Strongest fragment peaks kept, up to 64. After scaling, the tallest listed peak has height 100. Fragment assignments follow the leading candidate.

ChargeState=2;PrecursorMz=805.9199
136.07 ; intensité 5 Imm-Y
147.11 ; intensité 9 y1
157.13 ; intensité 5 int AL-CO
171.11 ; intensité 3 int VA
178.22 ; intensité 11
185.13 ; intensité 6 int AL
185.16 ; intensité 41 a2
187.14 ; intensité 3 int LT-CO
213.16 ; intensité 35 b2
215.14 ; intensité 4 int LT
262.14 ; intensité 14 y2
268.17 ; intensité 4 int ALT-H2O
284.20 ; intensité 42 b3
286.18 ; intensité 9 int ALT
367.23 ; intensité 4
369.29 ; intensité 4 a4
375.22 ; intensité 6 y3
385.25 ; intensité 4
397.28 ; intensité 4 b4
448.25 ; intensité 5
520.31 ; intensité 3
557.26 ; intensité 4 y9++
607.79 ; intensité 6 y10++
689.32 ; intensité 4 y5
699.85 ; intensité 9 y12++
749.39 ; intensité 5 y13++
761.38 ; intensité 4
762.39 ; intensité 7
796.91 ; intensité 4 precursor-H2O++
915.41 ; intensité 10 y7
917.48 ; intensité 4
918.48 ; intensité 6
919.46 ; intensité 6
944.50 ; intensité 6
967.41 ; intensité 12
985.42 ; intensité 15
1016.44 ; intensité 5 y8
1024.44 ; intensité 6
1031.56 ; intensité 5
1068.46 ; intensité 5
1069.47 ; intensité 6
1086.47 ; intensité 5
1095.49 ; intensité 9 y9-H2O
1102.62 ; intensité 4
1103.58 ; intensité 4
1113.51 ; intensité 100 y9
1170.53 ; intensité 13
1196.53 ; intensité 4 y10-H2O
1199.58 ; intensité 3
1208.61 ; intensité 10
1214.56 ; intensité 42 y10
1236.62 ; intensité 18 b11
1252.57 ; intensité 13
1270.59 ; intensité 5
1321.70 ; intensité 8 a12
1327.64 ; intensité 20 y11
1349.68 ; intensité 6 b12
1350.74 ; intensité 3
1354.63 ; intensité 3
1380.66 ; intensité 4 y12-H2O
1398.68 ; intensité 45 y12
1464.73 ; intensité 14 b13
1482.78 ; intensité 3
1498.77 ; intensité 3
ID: LVALTPTPEYELDK + a sodium ion in place of a proton (+21.982 Da) (site open)
Probability correct: 90%
Next best: none

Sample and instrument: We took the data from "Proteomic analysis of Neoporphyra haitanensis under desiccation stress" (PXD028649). The sample material stems from Pyropia haitanensis. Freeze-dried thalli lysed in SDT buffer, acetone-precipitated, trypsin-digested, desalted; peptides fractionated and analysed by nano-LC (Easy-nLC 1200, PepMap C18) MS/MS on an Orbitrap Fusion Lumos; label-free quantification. The sample: material: thalli; treatment: desiccation to 5% relative water content. The protein sample was treated with trypsin for digestion. Spectra were recorded on Orbitrap Fusion Lumos using HCD fragmentation.